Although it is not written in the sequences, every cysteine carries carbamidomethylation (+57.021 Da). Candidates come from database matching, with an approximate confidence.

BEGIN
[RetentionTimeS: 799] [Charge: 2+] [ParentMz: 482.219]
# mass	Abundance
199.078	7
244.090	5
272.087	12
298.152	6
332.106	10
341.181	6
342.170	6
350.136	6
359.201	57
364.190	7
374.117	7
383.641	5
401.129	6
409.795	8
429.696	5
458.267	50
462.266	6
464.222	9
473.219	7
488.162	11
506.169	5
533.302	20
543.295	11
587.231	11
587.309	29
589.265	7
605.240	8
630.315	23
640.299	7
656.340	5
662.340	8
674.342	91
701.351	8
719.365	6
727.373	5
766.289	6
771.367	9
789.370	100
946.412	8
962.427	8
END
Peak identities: 359.201 is y3 | 458.267 is y4 | 587.309 is y5 | 674.342 is y6 | 789.370 is y7 | 506.169 is b5 | 605.240 is b6 | 342.170 is y3-NH3 | 429.696 is y8-H2O 2+ | 272.087 is b3-H2O | 488.162 is b5-H2O | 587.231 is b6-H2O | 332.106 is int. DSE
Sequences that fit:
1) SSDSEVPSR - 0.99
Modifications: none; Theoretical neutral mass: 962.4305 Da; Matched intensity: 65%; Bonds covered: 5 of 8; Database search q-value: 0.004; Protein's organism: Mus musculus; Neutral mass: 962.423 Da; Peptide ends: one end was not made by the enzyme

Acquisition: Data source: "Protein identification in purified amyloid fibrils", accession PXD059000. Sample source (organism): Mus musculus. The study builds a transgenic mouse model expressing a human amyloidogenic immunoglobulin light chain that develops cardiac AL amyloidosis after seeding. Amyloid fibrils were purified from the heart of an affected transgenic mouse and their protein content identified by mass spectrometry. Experimental condition: health: AL amyloidosis; material: heart; extract: purified amyloid fibrils. Proteolysis: trypsin. Instrument for these spectra: timsTOF Pro 2.